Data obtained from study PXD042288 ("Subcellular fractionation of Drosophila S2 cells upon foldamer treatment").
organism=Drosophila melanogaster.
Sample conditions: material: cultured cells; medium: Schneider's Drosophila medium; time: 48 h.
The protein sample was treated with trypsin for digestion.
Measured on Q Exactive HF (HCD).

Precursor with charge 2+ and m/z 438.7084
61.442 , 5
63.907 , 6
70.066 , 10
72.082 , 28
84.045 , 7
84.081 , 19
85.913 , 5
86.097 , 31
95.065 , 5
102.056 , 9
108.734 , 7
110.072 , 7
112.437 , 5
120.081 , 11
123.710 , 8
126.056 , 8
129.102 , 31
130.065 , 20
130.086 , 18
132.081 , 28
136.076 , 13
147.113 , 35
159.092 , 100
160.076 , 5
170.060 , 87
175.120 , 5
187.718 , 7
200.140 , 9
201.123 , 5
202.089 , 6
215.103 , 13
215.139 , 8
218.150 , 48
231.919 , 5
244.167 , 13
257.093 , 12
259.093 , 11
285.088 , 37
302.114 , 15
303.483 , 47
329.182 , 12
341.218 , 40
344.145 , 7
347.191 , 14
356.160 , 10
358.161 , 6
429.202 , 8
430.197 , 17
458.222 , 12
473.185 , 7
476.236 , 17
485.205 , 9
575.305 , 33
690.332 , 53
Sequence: WDVEEAK (0.99)
Modifications: none
Monoisotopic mass: 875.4025 Da
Mass error: -0.3 ppm
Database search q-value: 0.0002
Species: Drosophila melanogaster
Measured neutral mass: 875.402 Da
Peak assignments: y(1)+ 147.113, y(2)+ 218.150, y(3)+ 347.191, y(4)+ 476.236, y(5)+ 575.305, y(6)+ 690.332, b(2)+ 302.114, y(1)-H2O+ 129.102, y(1)-NH3+ 130.086, y(2)-H2O+ 200.140, y(2)-NH3+ 201.123, y(3)-H2O+ 329.182, y(4)-H2O+ 458.222, precursor-NH3++ 430.197, DV internal 215.103, EE internal 259.093, DVE internal 344.145, VEE internal 358.161, DVEE internal 473.185, immonium V 72.082, immonium E-H2O 84.045, immonium K-NH3 84.081, immonium E 102.056, immonium W 159.092